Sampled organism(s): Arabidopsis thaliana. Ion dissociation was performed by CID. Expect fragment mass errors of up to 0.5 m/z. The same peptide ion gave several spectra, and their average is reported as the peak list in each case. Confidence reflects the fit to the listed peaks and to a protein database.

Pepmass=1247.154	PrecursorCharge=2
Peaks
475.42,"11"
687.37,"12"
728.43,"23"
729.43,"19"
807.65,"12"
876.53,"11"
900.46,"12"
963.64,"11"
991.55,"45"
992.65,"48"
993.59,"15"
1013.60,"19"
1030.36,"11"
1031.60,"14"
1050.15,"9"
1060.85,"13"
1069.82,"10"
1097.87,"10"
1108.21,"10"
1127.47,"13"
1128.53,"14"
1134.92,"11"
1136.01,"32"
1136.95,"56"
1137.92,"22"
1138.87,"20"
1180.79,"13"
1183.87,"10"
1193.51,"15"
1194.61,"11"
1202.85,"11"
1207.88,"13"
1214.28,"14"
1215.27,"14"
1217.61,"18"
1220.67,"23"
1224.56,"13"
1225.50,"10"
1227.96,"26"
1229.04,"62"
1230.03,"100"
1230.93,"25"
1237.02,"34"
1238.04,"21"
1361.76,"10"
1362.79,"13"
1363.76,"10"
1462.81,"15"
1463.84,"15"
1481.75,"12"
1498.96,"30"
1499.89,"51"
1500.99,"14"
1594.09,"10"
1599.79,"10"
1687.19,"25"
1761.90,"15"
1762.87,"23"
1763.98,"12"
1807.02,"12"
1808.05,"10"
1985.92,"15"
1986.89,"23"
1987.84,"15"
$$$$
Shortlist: {"[iTRAQ8plex]-SSSLQSHTSNFLNVLVDANR": "90%"}
PTMs: an iTRAQ 8-plex tag on the N-terminus
Calculated mass: 2492.2926 Da
Cleavages seen: 8 of 19
From protein: ATP synthase subunit delta, chloroplastic (ATPD, Q9SSS9)
Organism: Arabidopsis thaliana
Residues the ladder does not order: S1-Q5, S9-F11, N13-V14, L15-V16, D17-R20
Labelled peaks: 475.42 [y4]; 687.37 [y6]; 900.46 [y8]; 1013.60 [y9]; 1361.76 [y12]; 1462.81 [y13]; 1599.79 [y14]; 807.65 [b5]; 1031.60 [b7]; 1807.02 [b14]; 876.53 [b6-H2O]; 1463.84 [y13 13C]; 1808.05 [b14 13C]